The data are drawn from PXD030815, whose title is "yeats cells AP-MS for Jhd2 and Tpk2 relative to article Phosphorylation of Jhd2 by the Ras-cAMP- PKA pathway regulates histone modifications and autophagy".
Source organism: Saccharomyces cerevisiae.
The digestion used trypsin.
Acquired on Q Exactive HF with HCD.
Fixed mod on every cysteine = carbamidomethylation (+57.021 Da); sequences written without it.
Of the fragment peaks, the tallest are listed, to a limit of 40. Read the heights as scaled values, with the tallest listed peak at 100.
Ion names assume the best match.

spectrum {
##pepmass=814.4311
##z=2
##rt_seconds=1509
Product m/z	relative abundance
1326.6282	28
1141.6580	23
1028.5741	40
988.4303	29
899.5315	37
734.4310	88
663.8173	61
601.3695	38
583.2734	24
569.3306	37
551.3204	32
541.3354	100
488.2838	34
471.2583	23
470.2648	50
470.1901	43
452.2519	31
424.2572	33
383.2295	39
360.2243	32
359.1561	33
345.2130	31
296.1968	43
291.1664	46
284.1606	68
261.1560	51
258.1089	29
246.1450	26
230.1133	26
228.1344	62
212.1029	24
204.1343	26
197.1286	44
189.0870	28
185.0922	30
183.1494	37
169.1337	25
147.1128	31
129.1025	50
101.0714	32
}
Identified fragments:
147.1128,y1 +K
261.1560,y2 +N
360.2243,y3 +V
488.2838,y4 +Q
601.3695,y5 +L
899.5315,y8 +AQV
1028.5741,y9 +E
1141.6580,y10 +L
230.1133,b2 +QT
359.1561,b3 +E
129.1025,y1-H2O
471.2583,y4-NH3
212.1029,b2-H2O
470.1901,b4-NH3
583.2734,b5-NH3
101.0714,a1
Assignment: QTEQLEAQVLQVNK (prob. 0.90)
Modified residues: none; Formula: C69H118N20O25; Error: -6.2 ppm; Share of listed intensity explained: 35%; Bonds covered: 10 of 13; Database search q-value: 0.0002; From protein: EH domain-containing and endocytosis protein 1 (EDE1, P34216); Residues: 661-674